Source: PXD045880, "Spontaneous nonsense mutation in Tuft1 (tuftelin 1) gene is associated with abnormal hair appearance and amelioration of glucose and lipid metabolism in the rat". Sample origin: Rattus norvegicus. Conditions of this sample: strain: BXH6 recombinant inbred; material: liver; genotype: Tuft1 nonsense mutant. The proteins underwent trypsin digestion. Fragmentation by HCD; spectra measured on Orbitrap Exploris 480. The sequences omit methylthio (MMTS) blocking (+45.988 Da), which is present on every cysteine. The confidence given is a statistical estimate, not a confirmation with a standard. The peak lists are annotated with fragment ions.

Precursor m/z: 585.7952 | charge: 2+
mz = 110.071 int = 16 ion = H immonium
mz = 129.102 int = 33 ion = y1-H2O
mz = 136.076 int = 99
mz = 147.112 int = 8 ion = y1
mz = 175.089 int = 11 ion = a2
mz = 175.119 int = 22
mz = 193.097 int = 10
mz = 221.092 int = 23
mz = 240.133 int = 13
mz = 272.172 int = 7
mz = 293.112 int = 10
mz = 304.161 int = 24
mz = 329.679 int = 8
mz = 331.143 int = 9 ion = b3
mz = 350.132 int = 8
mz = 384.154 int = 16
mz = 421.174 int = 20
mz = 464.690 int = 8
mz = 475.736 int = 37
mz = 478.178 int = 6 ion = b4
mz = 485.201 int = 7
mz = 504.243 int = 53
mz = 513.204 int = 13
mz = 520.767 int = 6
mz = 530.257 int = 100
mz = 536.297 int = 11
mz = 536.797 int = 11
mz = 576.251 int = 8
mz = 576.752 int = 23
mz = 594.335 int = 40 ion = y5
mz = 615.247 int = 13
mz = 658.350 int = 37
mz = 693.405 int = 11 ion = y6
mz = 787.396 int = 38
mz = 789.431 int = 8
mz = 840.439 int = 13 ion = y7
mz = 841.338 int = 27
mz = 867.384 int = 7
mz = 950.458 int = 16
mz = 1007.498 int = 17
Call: MAQM(ox)VPNHVK - 90%
Modifications: oxidation on M4
Molecular formula: C49H83N15O14S2
Precursor error: +6.2 ppm
Intensity explained: 17%
From protein: Epoxide hydrolase 1 (Ephx1, P07687)
Species: Rattus norvegicus
Measured neutral mass: 1169.576 Da
Order not shown by the fragments: M1-Q3, P6-V9
Further peaks fit a co-eluting peptide: YGYEKPEER (2+, m/z 585.77): 175.119 (y1); 221.092 (b2); 304.161 (y2); 384.154 (b3); 530.257 (y4); 658.350 (y5); 787.396 (y6); 867.384 (b7); 950.458 (y7)